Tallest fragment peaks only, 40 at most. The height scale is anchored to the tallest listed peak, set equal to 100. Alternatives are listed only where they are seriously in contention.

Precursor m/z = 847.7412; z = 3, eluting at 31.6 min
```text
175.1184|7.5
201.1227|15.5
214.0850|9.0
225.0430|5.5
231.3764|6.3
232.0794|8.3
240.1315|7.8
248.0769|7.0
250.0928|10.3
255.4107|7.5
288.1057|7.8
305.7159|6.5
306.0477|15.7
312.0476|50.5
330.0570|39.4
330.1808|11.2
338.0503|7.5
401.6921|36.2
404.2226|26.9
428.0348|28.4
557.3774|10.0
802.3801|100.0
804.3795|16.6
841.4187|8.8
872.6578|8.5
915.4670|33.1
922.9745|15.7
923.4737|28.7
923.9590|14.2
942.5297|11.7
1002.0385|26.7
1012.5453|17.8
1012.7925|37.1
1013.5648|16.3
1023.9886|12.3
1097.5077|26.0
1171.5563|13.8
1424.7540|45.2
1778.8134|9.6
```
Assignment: VTFM[Oxidation]SDPWHPELAVLPWDATGR, very likely, 90%
PTMs: oxidation on M4
Elemental formula: C117H169N29O33S
Theoretical neutral mass: 2540.2158 Da
Error: -5.5 ppm
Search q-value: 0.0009
Organism: Caulobacter vibrioides
Explained peaks: {"y1": 175.1184, "y4": 404.2226, "y7": 802.3801, "y7^2+": 401.6921, "y8": 915.4670, "y13": 1424.7540, "y16^2+": 922.9745, "y18^2+": 1023.9886, "y19^2+": 1097.5077, "b2": 201.1227, "b3-H2O": 330.1808, "y16^2+ 13C": 923.4737}

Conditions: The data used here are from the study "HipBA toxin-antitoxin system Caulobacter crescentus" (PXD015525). Origin (species): Caulobacter vibrioides NA1000. Experimental condition: strain: NA1000; material: cells; genotype: wild type; time: exponential phase; medium: PYE; extract: SCX fraction, IMAC phosphopeptide enrichment. Digestion protease: trypsin. Precursors were fragmented using HCD; instrument: Q Exactive.